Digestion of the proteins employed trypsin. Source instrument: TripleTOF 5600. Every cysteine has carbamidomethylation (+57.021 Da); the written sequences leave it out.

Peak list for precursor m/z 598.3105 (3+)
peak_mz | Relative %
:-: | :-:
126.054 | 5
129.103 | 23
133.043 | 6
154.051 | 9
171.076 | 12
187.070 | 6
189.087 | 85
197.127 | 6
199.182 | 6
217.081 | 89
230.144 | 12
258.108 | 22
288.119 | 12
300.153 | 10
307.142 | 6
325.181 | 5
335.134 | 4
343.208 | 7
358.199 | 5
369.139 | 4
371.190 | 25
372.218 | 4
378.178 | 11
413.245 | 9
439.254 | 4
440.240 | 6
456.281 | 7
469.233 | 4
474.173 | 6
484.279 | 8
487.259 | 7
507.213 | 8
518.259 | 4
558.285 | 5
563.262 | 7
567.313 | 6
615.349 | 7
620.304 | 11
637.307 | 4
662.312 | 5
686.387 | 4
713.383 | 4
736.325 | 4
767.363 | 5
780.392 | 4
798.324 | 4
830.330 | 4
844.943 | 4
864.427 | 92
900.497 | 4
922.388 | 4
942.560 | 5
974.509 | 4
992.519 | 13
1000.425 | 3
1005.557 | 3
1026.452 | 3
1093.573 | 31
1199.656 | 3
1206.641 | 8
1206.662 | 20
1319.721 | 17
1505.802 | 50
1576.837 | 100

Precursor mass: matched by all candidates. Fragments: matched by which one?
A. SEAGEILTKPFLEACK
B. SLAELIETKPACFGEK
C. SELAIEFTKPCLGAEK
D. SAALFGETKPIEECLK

Answer: A
Per candidate, the matched b and y ions number 14 for A, 0 for B, 2 for C and 1 for D.

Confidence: 99%
Peak assignments: 129.10 -> y1-H2O; 133.04 -> imm. C(cam); 187.07 -> int GE; 189.09 -> a2; 217.08 -> b2; 258.11 -> int EAG; 288.12 -> b3; 300.15 -> int GEI; 307.14 -> y2; 371.19 -> int AGEI; 378.18 -> y3; 507.21 -> y4; 620.30 -> y5; 767.36 -> y6; 844.94 -> y15-NH3²⁺; 864.43 -> y7; 974.51 -> y8-H2O; 992.52 -> y8; 1093.57 -> y9; 1206.66 -> y10; 1319.72 -> y11; 1505.80 -> y13; 1576.84 -> y14